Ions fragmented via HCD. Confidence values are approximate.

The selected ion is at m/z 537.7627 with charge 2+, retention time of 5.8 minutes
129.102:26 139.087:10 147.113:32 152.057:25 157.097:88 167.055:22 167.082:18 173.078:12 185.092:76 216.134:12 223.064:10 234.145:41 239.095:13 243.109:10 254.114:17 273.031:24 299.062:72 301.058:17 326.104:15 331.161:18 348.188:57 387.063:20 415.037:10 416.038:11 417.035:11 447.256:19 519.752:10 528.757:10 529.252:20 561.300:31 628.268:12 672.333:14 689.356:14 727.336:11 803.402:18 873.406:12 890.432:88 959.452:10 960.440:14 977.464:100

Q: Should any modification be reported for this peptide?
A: None to report.

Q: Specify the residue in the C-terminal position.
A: It is lysine (K).

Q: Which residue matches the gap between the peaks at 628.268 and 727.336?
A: The peaks are 99.068 apart, matching valine (V) with residue mass 99.068.

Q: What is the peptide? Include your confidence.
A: PSSNQNVNSK - 99%

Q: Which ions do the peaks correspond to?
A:
  129.102 y1-H2O
  147.113 y1
  157.097 a2
  167.082 b2-H2O
  185.092 b2
  216.134 y2-H2O
  234.145 y2
  243.109 int. NQ
  254.114 b3-H2O
  331.161 y3-NH3
  348.188 y3
  447.256 y4
  528.757 precursor-H2O++
  529.252 precursor-NH3++
  561.300 y5
  628.268 b6
  672.333 y6-NH3
  689.356 y6
  727.336 b7
  803.402 y7
  873.406 y8-NH3
  890.432 y8
  959.452 y9-H2O
  960.440 y9-NH3
  977.464 y9

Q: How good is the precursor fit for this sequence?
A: From the calculated m/z, 537.7624, an error of +0.6 ppm follows.